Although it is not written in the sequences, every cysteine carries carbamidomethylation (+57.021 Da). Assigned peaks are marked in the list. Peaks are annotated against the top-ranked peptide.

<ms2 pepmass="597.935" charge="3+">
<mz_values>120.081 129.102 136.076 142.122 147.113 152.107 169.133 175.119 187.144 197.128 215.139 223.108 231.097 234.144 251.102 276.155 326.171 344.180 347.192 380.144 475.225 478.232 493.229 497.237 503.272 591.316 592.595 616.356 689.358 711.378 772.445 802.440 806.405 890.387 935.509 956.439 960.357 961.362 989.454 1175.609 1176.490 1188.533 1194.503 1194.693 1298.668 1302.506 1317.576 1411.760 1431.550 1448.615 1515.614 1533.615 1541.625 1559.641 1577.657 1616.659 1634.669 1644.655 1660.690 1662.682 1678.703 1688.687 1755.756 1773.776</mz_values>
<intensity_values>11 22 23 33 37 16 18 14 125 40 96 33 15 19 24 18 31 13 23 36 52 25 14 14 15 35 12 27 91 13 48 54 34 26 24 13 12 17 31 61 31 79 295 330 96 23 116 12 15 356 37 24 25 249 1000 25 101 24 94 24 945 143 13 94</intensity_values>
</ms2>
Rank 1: no peptide assigned

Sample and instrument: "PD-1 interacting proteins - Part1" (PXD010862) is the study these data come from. Material from Mus musculus was analysed. Conditions of this sample: material: CD4+ effector T cells; extract: Strep-Tactin affinity purification of PD-1 complexes. The digestion used trypsin. Instrument | Orbitrap Fusion Lumos. The peak lists were processed by MaxQuant, which moves fragments of known charge to their 1+ m/z.